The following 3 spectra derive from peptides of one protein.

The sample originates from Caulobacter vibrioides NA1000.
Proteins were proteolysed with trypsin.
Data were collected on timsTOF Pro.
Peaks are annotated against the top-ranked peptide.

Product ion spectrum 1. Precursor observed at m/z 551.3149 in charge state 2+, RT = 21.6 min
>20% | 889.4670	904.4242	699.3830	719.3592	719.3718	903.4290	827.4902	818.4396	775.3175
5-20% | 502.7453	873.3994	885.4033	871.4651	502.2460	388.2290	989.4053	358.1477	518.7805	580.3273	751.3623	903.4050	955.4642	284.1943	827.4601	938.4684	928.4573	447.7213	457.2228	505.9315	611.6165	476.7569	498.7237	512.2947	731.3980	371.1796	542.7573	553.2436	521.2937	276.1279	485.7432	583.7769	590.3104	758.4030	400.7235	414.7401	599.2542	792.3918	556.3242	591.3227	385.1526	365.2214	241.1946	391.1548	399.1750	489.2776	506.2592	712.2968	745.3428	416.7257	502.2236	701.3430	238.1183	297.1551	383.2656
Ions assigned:
- y4, 388.23
- y5 +T, 489.28
- y7 +ET, 719.37
- y8 +V, 818.44
- y9 +A, 889.47
- b3 +LVA, 284.19
- b4 +V, 383.27
- y8-H2O 2+, 400.72
- y9-H2O, 871.47
Best candidate: LVAVETTAAAR 99%

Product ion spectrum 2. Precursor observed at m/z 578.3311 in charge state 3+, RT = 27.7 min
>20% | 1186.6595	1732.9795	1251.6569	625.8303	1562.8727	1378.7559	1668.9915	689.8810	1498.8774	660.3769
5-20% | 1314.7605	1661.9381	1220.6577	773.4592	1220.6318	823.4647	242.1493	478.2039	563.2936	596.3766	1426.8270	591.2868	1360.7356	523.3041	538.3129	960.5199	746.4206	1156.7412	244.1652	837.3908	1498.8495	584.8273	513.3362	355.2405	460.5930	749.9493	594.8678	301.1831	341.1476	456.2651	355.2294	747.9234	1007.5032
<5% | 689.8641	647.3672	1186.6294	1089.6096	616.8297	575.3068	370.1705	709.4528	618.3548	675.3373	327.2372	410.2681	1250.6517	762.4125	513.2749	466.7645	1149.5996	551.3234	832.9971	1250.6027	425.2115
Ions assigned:
- y2 +PK, 244.17
- y3 +G, 301.18
- y5 +VI, 513.34
- y6 +M(+15.99), 660.38
- y7 +I, 773.46
- y9 2+ +DH, 513.27
- y12 +PGA, 1250.65
- y12 2+, 625.83
- y13 +K, 1378.76
- y13 2+, 689.88
- y14 2+ +L, 746.42
- y15 +A, 1562.87
- y16 +V, 1661.94
- b3 +AVA, 242.15
- b4 +L, 355.23
- b9, 823.46
- b10 +H, 960.52
- b12 +IM(+15.99), 1220.66
- y6-CH4SO, 596.38
- y11-CH4SO, 1089.61
- y12-CH4SO, 1186.66
- y12-H2O 2+, 616.83
- y13-H2O, 1360.74
- y15-CH4SO, 1498.88
- a4, 327.24
- precursor, 1732.98
- PGAD internal, 341.15
- PGADH internal, 478.20
- PGADHI internal, 591.29
Best candidate: AVALKPGADHIM(+15.99)VIGPK 99%

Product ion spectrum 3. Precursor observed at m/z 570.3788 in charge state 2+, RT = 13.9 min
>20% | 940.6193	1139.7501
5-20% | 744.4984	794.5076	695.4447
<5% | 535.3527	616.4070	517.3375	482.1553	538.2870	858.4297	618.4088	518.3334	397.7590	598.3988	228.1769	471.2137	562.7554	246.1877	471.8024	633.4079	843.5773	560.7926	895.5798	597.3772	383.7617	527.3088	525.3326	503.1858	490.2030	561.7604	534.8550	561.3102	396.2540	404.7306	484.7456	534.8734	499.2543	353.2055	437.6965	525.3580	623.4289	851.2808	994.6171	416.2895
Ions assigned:
- y4, 416.29
- y5 +T, 517.34
- y6 +V, 616.41
- y7 +K, 744.50
- y8 +V, 843.58
- y9 +P, 940.62
- y10 2+ +K, 534.86
- b4, 396.25
- b6 +KV, 623.43
- y6-H2O, 598.40
- precursor, 1139.75
Best candidate: AKPVKVTAVVK 99%

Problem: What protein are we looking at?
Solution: Copper(I)-binding protein (CCNA_03617, A0A0H3CFF5).

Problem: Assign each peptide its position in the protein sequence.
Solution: LVAVETTAAAR (56-66), AVALKPGADHIMVIGPK (95-111), AKPVKVTAVVK (129-139).

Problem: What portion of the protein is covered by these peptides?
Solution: Residue count: 39 covered of 151 total (26%).